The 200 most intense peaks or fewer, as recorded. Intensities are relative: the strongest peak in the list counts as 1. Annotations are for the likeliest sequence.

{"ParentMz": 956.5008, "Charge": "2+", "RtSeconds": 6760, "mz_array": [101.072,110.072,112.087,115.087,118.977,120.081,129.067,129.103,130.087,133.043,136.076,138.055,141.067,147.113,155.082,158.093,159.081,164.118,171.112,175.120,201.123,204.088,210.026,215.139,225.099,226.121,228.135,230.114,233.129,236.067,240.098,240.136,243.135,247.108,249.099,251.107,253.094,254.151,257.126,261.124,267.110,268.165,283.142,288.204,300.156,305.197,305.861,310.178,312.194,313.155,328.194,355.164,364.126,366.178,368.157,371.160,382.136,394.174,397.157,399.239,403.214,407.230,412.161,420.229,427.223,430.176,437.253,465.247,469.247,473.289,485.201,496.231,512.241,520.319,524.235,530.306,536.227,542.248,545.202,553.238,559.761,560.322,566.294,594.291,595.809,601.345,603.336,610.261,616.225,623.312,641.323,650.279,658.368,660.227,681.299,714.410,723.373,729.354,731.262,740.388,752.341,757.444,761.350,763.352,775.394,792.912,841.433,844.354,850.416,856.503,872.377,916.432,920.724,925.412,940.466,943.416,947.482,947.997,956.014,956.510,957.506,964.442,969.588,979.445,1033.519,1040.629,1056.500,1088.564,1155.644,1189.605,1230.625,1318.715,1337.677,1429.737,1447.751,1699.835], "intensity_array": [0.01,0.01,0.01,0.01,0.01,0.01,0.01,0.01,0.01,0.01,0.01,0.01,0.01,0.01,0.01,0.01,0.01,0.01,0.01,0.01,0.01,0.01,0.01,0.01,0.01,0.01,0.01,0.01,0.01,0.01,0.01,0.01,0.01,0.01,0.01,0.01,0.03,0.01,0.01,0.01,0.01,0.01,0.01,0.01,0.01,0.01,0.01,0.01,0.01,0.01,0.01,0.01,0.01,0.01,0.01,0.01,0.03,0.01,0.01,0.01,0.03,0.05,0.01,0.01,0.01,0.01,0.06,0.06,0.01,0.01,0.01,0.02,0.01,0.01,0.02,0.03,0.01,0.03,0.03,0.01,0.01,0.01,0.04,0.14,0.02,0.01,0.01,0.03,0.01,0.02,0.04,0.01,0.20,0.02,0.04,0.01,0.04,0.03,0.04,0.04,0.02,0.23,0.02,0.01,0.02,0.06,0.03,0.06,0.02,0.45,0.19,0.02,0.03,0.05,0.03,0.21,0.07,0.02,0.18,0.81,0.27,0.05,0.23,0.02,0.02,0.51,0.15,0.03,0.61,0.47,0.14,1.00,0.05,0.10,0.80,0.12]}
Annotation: y1 +R = 175.120 | y2 +L = 288.204 | y5 +GAG = 473.289 | y6 +G = 530.306 | y7 +A = 601.345 | y8 +G = 658.368 | y9 +V = 757.444 | y10 +V = 856.503 | y11 +I = 969.588 | y12 +A = 1040.629 | y13 +D = 1155.644 | y14 +Y = 1318.715 | y15 +E = 1447.751 | y16^2+ +H = 792.912 | y17 +D = 1699.835 | y17^2+ = 850.416 | b3 +VID = 328.194 | b4 +H = 465.247 | b5 +E = 594.291 | b7 +YD = 872.377 | b8 +A = 943.416 | b9 +I = 1056.500 | y1-NH3 = 158.093 | y4-NH3 = 399.239 | y15-H2O = 1429.737 | y17-H2O^2+ = 841.433 | b3-H2O = 310.178 | b8-H2O = 925.412 | b16-H2O^2+ = 775.394 | a4 = 437.253 | a5 = 566.294 | p-H2O^2+ = 947.482 | p-NH3^2+ = 947.997 | GA-CO internal = 101.072 | GA internal = 129.067 | GL internal = 171.112 | DH-CO internal = 225.099 | VGA internal = 228.135 | HE-H2O internal = 249.099 | DH internal = 253.094 | AGGA internal = 257.126 | HE internal = 267.110 | DAI internal = 300.156 | DHE-H2O internal = 364.126 | IDH internal = 366.178 | DHE internal = 382.136 | HEY-H2O internal = 412.161 | HEY internal = 430.176 | DHEY internal = 545.202 | imm. H = 110.072 | imm. R-NH3 = 112.087 | imm. Y = 136.076
Possible peptides:
1. VIDHEYDAIVVGAGGAGLR | very high, 99%
PTMs: none
Elemental formula: C84H134N24O27
Calculated monoisotopic mass: 1910.9850 Da
Backbone bonds with an ion: 15 of 18
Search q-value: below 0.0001
Organism: Toxoplasma gondii
Order taken from the database: V1-I2, G15-G17

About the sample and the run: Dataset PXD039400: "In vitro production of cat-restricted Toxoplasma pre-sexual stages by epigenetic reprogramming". Species in the dataset: Homo sapiens and Toxoplasma gondii RH. Sample details: strain: RH AP2XII-1 mAID / AP2XI-2 mAID; material: infected human foreskin fibroblast cells; genotype: AP2XII-1 and AP2XI-2 conditional double knockdown (auxin-inducible degron); treatment: indole-3-acetic acid (AP2 depletion); time: 48 h; medium: DMEM with 10% fetal bovine serum. For digestion, trypsin was used. The measurements were made on Q Exactive HF.